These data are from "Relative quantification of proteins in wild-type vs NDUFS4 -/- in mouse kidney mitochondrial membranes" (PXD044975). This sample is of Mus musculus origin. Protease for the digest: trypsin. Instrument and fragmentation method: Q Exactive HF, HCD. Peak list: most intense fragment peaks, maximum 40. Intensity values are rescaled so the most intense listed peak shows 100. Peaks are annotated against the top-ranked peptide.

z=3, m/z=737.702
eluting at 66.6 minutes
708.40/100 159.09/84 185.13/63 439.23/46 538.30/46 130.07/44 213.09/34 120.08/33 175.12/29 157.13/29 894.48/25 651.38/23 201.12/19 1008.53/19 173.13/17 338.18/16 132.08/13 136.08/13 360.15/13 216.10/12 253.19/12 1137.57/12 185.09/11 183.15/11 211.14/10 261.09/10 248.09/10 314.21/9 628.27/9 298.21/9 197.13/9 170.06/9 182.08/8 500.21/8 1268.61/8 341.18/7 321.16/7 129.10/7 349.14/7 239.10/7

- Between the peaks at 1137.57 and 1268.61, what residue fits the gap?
  Spacing 131.04 -> methionine (M), residue mass 131.04.

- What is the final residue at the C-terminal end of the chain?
  Residue: arginine (R).

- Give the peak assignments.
  y1 +R 175.12, y2 +Y 338.18, y3 +T 439.23, y4 +V 538.30, y5 +L 651.38, y6 +G 708.40, y7 +W 894.48, y8 +N 1008.53, y9 +E 1137.57, y10 +M 1268.61, b2 +IA 185.13, b3 +I 298.21, y2-NH3 321.16, a2 157.13, VT-CO internal 173.13, IP-CO internal 183.15, PD-CO internal 185.09, VT internal 201.12, IP internal 211.14, PD internal 213.09, GTG internal 216.10, ME internal 261.09, LVT internal 314.21, PDF internal 360.15, Imm-F 120.08, Imm-Y 136.08, Imm-W 159.09

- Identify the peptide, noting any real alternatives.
  * IAIPDFGTGAMENWGLVTYR 99%